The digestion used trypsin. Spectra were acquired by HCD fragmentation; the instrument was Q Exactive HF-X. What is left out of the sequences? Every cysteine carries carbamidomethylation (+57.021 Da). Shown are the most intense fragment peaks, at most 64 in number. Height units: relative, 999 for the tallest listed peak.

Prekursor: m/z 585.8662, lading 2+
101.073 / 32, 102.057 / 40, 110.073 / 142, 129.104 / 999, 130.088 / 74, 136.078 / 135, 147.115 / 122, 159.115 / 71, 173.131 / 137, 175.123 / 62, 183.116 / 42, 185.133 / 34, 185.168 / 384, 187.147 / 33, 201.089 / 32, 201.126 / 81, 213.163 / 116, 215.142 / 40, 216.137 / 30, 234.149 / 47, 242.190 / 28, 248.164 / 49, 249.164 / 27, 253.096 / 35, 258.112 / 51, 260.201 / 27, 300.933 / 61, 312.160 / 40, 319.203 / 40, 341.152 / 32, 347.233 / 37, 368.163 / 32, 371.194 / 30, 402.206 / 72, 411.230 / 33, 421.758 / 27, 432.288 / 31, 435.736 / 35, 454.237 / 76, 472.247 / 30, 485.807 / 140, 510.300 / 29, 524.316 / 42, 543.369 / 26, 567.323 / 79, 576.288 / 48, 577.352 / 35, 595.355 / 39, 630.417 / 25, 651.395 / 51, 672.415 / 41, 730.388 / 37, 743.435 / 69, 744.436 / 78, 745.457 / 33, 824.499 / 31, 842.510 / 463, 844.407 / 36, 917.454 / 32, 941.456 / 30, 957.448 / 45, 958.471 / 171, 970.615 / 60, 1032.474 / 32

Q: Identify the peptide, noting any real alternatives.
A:
* SLKPDVVLATK (99%)

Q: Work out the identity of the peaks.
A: 147.12 -> y1 +K | 248.16 -> y2 +T | 319.20 -> y3 +A | 432.29 -> y4 +L | 745.46 -> y7 +DVV | 842.51 -> y8 +P | 421.76 -> y8²⁺ | 970.62 -> y9 +K | 485.81 -> y9²⁺ | 201.13 -> b2 +SL | 129.10 -> y1-H2O | 130.09 -> y1-NH3 | 824.50 -> y8-H2O | 183.12 -> b2-H2O | 173.13 -> a2 | 577.35 -> precursor-NH3²⁺ | 312.16 -> int(PDV) | 411.23 -> int(PDVV) | 524.32 -> int(PDVVL) | 595.36 -> int(PDVVLA)
Further peaks fit a co-eluting peptide: VINNYGYLSK/2 at m/z 585.82, with 213.16 -> b2 | 234.15 -> y2 | 347.23 -> y3 | 510.30 -> y4 | 567.32 -> y5 | 730.39 -> y6 | 958.47 -> y8